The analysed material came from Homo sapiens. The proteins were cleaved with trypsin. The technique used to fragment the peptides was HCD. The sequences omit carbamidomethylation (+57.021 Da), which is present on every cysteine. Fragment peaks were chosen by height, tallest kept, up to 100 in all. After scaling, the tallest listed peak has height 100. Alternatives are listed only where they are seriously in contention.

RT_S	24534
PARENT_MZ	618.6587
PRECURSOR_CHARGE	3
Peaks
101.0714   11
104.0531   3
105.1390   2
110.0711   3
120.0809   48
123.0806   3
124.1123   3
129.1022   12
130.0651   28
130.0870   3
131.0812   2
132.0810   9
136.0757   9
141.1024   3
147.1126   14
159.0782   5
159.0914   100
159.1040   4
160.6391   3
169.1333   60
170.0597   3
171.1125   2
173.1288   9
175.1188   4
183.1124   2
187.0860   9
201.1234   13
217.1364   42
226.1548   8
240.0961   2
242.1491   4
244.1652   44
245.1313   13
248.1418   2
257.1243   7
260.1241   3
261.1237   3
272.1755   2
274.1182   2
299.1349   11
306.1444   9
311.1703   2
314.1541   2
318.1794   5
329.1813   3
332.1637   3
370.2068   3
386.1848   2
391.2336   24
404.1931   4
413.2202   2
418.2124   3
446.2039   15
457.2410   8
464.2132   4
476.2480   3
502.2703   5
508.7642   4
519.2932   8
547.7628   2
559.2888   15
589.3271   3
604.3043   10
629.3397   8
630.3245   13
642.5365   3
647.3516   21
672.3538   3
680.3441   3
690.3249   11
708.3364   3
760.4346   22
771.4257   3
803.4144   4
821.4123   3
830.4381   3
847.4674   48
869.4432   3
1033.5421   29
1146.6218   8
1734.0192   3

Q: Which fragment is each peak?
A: {"y(1) +K": 147.11, "y(2) +P": 244.17, "y(3) +F": 391.23, "y(4) +Q": 519.29, "y(5) +Q": 647.35, "y(6) +L": 760.43, "y(7) +S": 847.47, "y(8) +W": 1033.54, "y(9) +L": 1146.62, "b(2) +LM": 245.13, "b(3) +S": 332.16, "b(7)": 708.34, "b(8) +L": 821.41, "y(1)-H2O": 129.10, "y(1)-NH3": 130.09, "y(2)-H2O": 226.15, "y(4)-NH3": 502.27, "y(5)-NH3": 630.32, "y(7)-NH3": 830.44, "y(8)-NH3²⁺": 508.76, "b(3)-H2O": 314.15, "b(7)-H2O": 690.32, "b(8)-H2O": 803.41, "a(2)": 217.14, "a(7)": 680.34, "internal SL-CO": 173.13, "internal SL-H2O": 183.11, "internal SL": 201.12, "internal LQ": 242.15, "internal QQ": 257.12, "internal SAT": 260.12, "internal WS": 274.12, "internal TGF": 306.14, "internal SLQ-H2O": 311.17, "internal GFL": 318.18, "internal SLQ": 329.18, "internal LQQ": 370.21, "internal QQF": 404.19, "internal SLQQ": 457.24, "Imm-Q": 101.07, "Imm-M": 104.05, "Imm-F": 120.08, "Imm-W": 159.09}

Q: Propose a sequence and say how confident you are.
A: LMSATGFLWSLQQFPK [confident]

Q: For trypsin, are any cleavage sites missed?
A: There are none.

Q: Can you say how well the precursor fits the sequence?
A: Using the theoretical m/z of 618.6588, one obtains an error of -0.2 ppm.